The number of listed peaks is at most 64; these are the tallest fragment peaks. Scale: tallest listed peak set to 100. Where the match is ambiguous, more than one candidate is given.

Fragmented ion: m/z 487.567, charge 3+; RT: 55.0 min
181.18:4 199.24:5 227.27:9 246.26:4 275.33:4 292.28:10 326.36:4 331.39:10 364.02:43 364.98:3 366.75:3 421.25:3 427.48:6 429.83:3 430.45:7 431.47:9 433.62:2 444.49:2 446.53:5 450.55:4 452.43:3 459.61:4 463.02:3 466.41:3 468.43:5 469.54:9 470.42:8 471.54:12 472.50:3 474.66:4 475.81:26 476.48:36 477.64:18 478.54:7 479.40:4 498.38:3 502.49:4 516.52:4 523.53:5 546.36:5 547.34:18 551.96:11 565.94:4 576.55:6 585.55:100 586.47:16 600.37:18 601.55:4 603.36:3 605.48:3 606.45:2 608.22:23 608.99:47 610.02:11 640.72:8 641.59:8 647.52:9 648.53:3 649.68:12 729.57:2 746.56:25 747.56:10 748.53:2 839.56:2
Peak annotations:
331.39	y3
430.45	y4
600.37	y6
729.57	y7
429.83	y8++
498.38	y9++
585.55	y10++
649.68	y11++
292.28	b2
466.41	b3
603.36	b4
431.47	b6++
516.52	b8++
565.94	b9++
601.55	y6 13C
First choice: YQC[Propionamide]HEEGLVPSK
Estimated confidence: favoured
Neutral mass: 1459.679 Da

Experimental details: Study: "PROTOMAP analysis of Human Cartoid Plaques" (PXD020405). The sample under study is from Homo sapiens. Sample details: material: carotid atherosclerotic plaque tissue; clinical group: carotid atherosclerosis; method: SDS-PAGE in-gel tryptic digest, label-free LC-MS/MS; fraction: gel band 2. Cleaved with trypsin. Fragmentation method: CID. Expect fragment mass errors of up to 0.5 m/z.